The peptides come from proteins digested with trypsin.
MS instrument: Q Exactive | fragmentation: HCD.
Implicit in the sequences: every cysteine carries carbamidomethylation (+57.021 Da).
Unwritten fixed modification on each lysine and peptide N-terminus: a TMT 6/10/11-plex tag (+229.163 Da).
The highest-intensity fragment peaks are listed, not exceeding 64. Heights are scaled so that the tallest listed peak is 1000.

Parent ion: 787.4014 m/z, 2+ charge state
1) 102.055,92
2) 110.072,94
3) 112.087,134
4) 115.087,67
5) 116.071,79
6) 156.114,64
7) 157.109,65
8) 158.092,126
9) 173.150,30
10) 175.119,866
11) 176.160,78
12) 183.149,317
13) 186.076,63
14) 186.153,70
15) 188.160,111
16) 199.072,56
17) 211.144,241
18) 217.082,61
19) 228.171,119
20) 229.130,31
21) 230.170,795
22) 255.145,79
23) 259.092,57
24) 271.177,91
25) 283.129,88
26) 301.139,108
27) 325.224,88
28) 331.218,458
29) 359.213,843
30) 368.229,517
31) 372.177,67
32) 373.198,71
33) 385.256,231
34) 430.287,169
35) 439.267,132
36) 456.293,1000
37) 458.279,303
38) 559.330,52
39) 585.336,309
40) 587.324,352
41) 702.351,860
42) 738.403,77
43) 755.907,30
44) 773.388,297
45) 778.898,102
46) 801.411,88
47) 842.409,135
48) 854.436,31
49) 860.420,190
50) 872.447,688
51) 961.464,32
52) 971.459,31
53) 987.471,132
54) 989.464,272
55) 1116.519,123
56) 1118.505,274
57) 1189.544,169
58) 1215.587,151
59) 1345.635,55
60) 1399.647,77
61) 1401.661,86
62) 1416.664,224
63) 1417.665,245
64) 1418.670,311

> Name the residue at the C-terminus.
Arginine (R)

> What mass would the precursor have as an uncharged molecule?
In daltons, 1572.788, from (m/z − 1.00728) × 2.

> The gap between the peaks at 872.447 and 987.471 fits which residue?
Peak-to-peak difference 115.024; matches aspartate (D), residue mass 115.027.

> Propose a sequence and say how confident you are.
#1 EVEDASEEAPLR 99%

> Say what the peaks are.
immonium E (102.055) | immonium R-17 (112.087) | y1-18 (157.109) | y1-17 (158.092) | y1 (175.119) | int PL-28 (183.149) | int SE-18 (199.072) | int PL (211.144) | int SE (217.082) | tag ion (230.170) | int EE (259.092) | y2-17 (271.177) | a1 (331.218) | b1 (359.213) | y3-17 (368.229) | y3 (385.256) | a2 (430.287) | y4-17 (439.267) | y4 (456.293) | b2 (458.279) | a3 (559.330) | y5 (585.336) | b3 (587.324) | b4 (702.351) | b5 (773.388) | y7 (801.411) | b6-18 (842.409) | y8-18 (854.436) | b6 (860.420) | y8 (872.447) | a7 (961.464) | b7-18 (971.459) | y9 (987.471) | b7 (989.464) | y10 (1116.519) | b8 (1118.505) | b9 (1189.544) | y11 (1215.587)

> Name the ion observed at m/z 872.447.
The ion observed at m/z 872.447 is y8. It represents the last 8 residues (ASEEAPLR), charge 1+.

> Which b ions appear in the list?
b1, b2, b3, b4, b5, b6, b7, b8 and b9.